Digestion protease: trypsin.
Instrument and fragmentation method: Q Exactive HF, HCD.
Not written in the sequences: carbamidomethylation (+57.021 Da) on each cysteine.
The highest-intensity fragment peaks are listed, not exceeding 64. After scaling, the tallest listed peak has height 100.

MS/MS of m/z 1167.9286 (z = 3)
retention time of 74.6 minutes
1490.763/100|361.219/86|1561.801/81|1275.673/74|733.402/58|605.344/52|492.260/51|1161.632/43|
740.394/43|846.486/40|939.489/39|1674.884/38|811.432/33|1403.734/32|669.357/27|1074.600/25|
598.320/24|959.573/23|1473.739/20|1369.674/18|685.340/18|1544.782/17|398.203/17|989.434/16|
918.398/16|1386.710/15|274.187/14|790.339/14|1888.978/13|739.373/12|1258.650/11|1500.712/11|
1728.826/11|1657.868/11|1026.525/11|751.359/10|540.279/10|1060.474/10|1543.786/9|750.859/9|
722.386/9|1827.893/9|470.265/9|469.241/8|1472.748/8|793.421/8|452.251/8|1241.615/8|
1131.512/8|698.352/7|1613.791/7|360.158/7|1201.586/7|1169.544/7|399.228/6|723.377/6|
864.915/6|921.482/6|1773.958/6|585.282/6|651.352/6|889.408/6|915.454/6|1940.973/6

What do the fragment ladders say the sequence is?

Taking the precursor at m/z 1167.9286 with its charge of 3+, we get a neutral mass of 3500.764 Da.

y ladder from the C-terminus, baseline water + proton = 19.018:
y2 274.187: +255.169 = a gap that fits R + V (order open)
y3 361.219: +87.032 = S
y4 492.260: +131.041 = M
y5 605.344: +113.084 = L/I
y6 733.402: +128.058 = Q
y7 846.486: +113.084 = L/I
y8 959.573: +113.087 = L/I
y9 1074.600: +115.027 = D
y10 1161.632: +87.032 = S
y11 1275.673: +114.041 = N
y12 1403.734: +128.061 = Q
y13 1490.763: +87.029 = S
y14 1561.801: +71.038 = A
y15 1674.884: +113.083 = L/I
y16 1773.958: +99.074 = V
y17 1888.978: +115.020 = D
Taking the last y ion from MH+ leaves 1612.79 = a gap (residues unknown)

b series | from N-terminus | start H+ (1.007):
b(n) 399.228: +398.221 = a gap (residues unknown)
b(n) 470.265: +71.037 = A
b(n) 598.320: +128.055 = Q
b(n) 669.357: +71.037 = A
b(n) 740.394: +71.037 = A
b(n) 811.432: +71.038 = A
b(n) 939.489: +128.057 = Q
b(n) 1026.525: +87.036 = S
b(n) 1241.615: +215.090 = a gap that fits N + T, or Q + S (order open)
b(n) 1369.674: +128.059 = Q
b(n) 1500.712: +131.038 = M
b(n) 1613.791: +113.079 = L/I
b(n) 1728.826: +115.035 = D
b(n) 1827.893: +99.067 = V
b(n) 1940.973: +113.080 = L/I

So far the sequence reads [398.221 Da]AQAAAQS[215.090 Da]QMLDVLASQNSDLLQLMS[255.169 Da], with masses in place of the unread parts. Leu and Ile weigh the same, so both are written L.

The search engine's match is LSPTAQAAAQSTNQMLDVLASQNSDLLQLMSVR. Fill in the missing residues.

398.221 = LSPT (calculated 398.217)
215.090 = TN (calculated 215.091)
255.169 = VR (calculated 255.170)
Whole peptide: calculated 3500.760 Da, measured 3500.764.

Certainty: very strong
Explained peaks:
274.187	y2
360.158	int. MLD
361.219	y3
398.203	int. PTAQ
399.228	b4
452.251	b5-H2O
469.241	int. PTAQA
470.265	b5
492.260	y4
540.279	int. PTAQAA
598.320	b6
605.344	y5
651.352	b7-H2O
669.357	b7
722.386	b8-H2O
733.402	y6
740.394	b8
793.421	b9-H2O
811.432	b9
846.486	y7
921.482	b10-H2O
939.489	b10
959.573	y8
1026.525	b11
1074.600	y9
1161.632	y10
1241.615	b13
1258.650	y11-NH3
1275.673	y11
1369.674	b14
1386.710	y12-NH3
1403.734	y12
1472.748	y13-H2O
1473.739	y13-NH3
1490.763	y13
1500.712	b15
1543.786	y14-H2O
1544.782	y14-NH3
1561.801	y14
1613.791	b16
1657.868	y15-NH3
1674.884	y15
1728.826	b17
1773.958	y16
1827.893	b18
1888.978	y17
1940.973	b19